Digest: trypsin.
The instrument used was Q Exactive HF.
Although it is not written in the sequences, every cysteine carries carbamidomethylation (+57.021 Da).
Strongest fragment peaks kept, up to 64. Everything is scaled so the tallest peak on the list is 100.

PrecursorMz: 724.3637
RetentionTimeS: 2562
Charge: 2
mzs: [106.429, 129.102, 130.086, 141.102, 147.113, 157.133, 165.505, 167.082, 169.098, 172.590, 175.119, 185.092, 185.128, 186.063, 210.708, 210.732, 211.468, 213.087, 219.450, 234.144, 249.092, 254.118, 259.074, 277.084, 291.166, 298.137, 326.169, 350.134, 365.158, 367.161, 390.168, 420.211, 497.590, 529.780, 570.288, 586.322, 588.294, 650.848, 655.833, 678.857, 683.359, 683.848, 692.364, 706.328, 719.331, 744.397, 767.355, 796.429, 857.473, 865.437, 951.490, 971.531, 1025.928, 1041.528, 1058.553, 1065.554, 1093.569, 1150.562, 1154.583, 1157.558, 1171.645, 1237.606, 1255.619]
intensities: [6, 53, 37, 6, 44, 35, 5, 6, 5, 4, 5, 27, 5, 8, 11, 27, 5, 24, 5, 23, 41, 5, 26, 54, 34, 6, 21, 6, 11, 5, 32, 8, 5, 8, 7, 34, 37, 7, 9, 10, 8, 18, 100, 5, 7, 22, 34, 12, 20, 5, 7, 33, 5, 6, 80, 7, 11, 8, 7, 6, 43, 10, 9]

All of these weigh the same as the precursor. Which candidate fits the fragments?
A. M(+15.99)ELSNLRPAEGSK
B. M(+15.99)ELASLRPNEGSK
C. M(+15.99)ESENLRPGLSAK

Chosen: A (M(+15.99)ELSNLRPAEGSK). Count of matched b and y ions: 16 for A, 12 for B and 5 for C.

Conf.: high, 99%
Peak labels: y1 = 147.113, y2 = 234.144, y3 = 291.166, y4 = 420.211, y6 = 588.294, y7 = 744.397, y8 = 857.473, y9 = 971.531, y10 = 1058.553, y10++ = 529.780, y11 = 1171.645, y11++ = 586.322, y12++ = 650.848, b2 = 277.084, b3 = 390.168, b10 = 1157.558, y1-H2O = 129.102, y1-NH3 = 130.086, y6-H2O = 570.288, y10-NH3 = 1041.528, b2-CH4SO = 213.087, b2-H2O = 259.074, b3-CH4SO = 326.169, b7-CH4SO = 796.429, b12-CH4SO = 1237.606, a2 = 249.092, precursor-CH4SO++ = 692.364, int PA-CO = 141.102, int PA = 169.098, int PAE = 298.137